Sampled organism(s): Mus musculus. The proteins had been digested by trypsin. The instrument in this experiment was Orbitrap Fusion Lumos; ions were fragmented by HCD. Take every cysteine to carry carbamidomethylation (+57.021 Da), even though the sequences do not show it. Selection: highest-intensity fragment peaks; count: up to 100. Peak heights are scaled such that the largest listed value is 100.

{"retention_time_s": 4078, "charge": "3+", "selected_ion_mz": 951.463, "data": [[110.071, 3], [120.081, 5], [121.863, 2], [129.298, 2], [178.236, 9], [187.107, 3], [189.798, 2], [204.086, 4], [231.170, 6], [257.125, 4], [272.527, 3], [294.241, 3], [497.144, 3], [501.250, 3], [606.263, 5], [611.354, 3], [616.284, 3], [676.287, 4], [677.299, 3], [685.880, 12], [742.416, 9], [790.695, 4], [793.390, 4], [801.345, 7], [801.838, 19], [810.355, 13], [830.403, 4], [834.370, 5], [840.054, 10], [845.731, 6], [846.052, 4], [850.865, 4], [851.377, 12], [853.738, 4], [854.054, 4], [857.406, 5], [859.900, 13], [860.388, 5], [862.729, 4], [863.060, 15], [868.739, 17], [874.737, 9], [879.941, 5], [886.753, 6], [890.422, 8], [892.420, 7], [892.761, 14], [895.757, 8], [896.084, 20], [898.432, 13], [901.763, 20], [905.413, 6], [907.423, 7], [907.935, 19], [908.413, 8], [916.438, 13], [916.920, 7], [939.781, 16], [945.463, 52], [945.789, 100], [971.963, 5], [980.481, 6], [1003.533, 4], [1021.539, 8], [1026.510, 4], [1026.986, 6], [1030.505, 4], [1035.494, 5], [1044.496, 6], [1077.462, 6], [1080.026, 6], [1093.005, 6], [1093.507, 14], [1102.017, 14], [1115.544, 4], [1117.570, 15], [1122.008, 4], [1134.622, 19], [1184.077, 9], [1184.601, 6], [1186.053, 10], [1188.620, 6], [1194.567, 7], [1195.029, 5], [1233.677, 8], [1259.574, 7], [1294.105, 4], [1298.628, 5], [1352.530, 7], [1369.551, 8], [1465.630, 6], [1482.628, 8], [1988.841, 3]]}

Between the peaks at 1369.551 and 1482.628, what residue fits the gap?
Between the peaks lies a gap of 113.077, matching leucine or isoleucine (L/I), for which the residue mass is 113.084.

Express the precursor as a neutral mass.
2851.367 Da, the result of (m/z minus 1.00728) times 3.

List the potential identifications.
{"QQTQHAVEGDCDIHVLKQDGQFSVL": "99%"}

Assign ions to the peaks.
{"imm(H)": 110.071, "imm(F)": 120.081, "internal SV": 187.107, "y2": 231.170, "b2": 257.125, "b5-17": 606.263, "b6-17": 677.299, "y12^2+": 685.880, "y13^2+": 742.416, "b7": 793.390, "b14-18^2+": 801.345, "b14-17^2+": 801.838, "b14^2+": 810.355, "b15-18^2+": 850.865, "b15-17^2+": 851.377, "y15^2+": 879.941, "b8-17": 905.413, "b16-18^2+": 907.423, "b16^2+": 916.438, "precursor-18^3+": 945.463, "precursor-17^3+": 945.789, "b17-17^2+": 971.963, "b17^2+": 980.481, "y9-18": 1003.533, "y9": 1021.539, "y18^2+": 1030.505, "b18-18^2+": 1035.494, "b18^2+": 1044.496, "b10-17": 1077.462, "y19^2+": 1080.026, "b19-18^2+": 1093.005, "b19-17^2+": 1093.507, "b19^2+": 1102.017, "y20^2+": 1115.544, "y10-17": 1117.570, "b20-17^2+": 1122.008, "y10": 1134.622, "y21^2+": 1184.077, "b21-17^2+": 1186.053, "b21^2+": 1194.567, "y11": 1233.677, "b22-17^2+": 1259.574, "y23^2+": 1298.628, "b12-17": 1352.530, "b12": 1369.551, "b13-17": 1465.630, "b13": 1482.628}

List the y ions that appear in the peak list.
y2, y9, y10, y11, y12, y13, y15, y18, y19, y20, y21 and y23.